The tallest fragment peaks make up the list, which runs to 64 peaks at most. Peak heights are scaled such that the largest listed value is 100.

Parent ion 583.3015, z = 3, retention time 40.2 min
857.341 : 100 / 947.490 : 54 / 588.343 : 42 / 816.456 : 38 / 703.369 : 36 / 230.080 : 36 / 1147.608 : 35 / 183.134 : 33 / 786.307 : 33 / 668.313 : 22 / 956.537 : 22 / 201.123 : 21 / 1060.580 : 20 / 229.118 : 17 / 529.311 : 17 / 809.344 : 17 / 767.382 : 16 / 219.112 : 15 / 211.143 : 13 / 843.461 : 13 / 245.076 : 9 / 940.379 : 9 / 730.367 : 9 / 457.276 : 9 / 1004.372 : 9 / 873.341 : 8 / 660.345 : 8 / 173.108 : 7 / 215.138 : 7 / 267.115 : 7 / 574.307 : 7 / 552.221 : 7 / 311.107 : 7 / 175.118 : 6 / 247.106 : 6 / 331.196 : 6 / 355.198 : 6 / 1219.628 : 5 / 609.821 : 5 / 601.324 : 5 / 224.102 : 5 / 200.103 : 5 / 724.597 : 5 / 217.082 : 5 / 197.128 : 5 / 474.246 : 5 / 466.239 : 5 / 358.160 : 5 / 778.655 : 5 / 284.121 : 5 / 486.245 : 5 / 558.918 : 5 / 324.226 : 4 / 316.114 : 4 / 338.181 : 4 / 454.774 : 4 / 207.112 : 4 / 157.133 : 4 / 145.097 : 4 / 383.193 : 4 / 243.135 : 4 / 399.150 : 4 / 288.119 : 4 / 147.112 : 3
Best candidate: LDEATASLMLDTRPSK (confident, 99%)
Modifications: none; Molecular formula: C73H126N20O27S; Share of listed intensity explained: 36%; Bond coverage: 12 of 15; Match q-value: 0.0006; Observed mass: 1746.883 Da
Explained peaks: 147.112 (y1), 201.123 (a2), 229.118 (b2), 316.114 (int. DEA), 331.196 (y3), 358.160 (b3), 474.246 (y8^2), 574.307 (y10^2), 588.343 (y5), 609.821 (y11^2), 660.345 (y12^2), 703.369 (y6), 816.456 (y7), 947.490 (y8), 1060.580 (y9), 1147.608 (y10)

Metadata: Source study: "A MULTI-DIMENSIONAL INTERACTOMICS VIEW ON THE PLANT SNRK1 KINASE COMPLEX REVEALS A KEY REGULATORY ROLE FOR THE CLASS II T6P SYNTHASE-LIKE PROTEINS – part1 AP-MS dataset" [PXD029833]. The sample analysed here came from Arabidopsis thaliana. Cleaved with trypsin.